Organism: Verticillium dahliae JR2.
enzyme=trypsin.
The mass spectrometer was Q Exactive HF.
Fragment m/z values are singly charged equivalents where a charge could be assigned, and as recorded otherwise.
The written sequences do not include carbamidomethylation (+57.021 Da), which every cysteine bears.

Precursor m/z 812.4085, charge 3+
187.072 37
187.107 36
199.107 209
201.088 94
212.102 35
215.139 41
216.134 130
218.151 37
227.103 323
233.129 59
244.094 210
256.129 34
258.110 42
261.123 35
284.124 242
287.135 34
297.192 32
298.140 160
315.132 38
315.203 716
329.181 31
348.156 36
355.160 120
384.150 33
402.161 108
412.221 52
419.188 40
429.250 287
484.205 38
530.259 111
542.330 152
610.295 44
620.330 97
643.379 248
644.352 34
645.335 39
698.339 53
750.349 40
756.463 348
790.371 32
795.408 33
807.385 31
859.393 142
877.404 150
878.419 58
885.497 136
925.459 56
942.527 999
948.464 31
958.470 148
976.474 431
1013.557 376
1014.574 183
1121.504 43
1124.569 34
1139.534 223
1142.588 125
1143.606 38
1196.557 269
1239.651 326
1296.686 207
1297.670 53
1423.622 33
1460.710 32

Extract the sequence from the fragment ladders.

The precursor appears at m/z 812.4085 with charge 3+; its neutral mass is 2434.204 Da.

Stepping through the y ions from the C-terminus, beginning from water plus a proton (19.018):
y2 218.151: +199.133 = possibly A + K (order not shown)
y3 315.203: +97.052 = P
y4 429.250: +114.047 = N
y5 542.330: +113.080 = L/I
y6 643.379: +101.049 = T
y7 756.463: +113.084 = L/I
y8 885.497: +129.034 = E
y9 942.527: +57.030 = G
y10 1013.557: +71.030 = A
y11 1142.588: +129.031 = E
y12 1239.651: +97.063 = P
y13 1296.686: +57.035 = G
From the end of the y ladder to the whole peptide (MH+): 1138.52 = residues left unassigned

With a proton (1.007) as the starting point, the b ladder from the N-terminus reads:
b(n) 244.094: +243.087 = possibly D + Q, or E + N, or G + W (order not shown)
b(n) 315.132: +71.038 = A
b(n) 402.161: +87.029 = S
b(n) 530.259: +128.098 = K
b(n) 790.371: +260.112 = possibly L/I + M(+15.99), or P + Y (order not shown)
b(n) 877.404: +87.033 = S
b(n) 976.474: +99.070 = V
b(n) 1139.534: +163.060 = Y
b(n) 1196.557: +57.023 = G

These singly charged ions give only part of the sequence: [gap 243.087]ASK[gap 260.112]SVYGPEAGELTLNP[gap 199.133]. Each L may be isoleucine.

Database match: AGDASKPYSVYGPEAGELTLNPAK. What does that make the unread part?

Gap 243.087 -> AGD (243.086)
Gap 260.112 -> PY (260.116)
Gap 199.133 -> AK (199.132)
Calculated mass 2434.202 Da; observed 2434.204 Da.

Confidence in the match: 0.99
Explained peaks: 942.527 (y9); 315.203 (y3); 976.474 (b10); 1013.557 (y10); 756.463 (y7); 1239.651 (y12); 227.103 (PE internal); 429.250 (y4); 1196.557 (b12); 643.379 (y6); 284.124 (GPE internal); 1139.534 (b11); 244.094 (b3); 199.107 (PE-CO internal); 1296.686 (y13); 298.140 (PEA internal); 542.330 (y5); 877.404 (b9); 958.470 (b10-H2O); 859.393 (b9-H2O); 885.497 (y8); 216.134 (SK internal); 1142.588 (y11); 355.160 (GPEA internal); 530.259 (b6); 402.161 (b5); 620.330 (y12++); 201.088 (EA internal); 233.129 (PY-CO internal); 412.221 (y4-NH3); 258.110 (EAG internal); 215.139 (LT internal); 315.132 (b4); 484.205 (PEAGE internal); 187.072 (DA internal); 218.151 (y2); 348.156 (PYS internal); 187.107 (SV internal); 261.123 (PY internal); 212.102 (NP internal); 287.135 (a4); 384.150 (b5-H2O); 790.371 (b8); 297.192 (y3-H2O); 329.181 (TLN internal)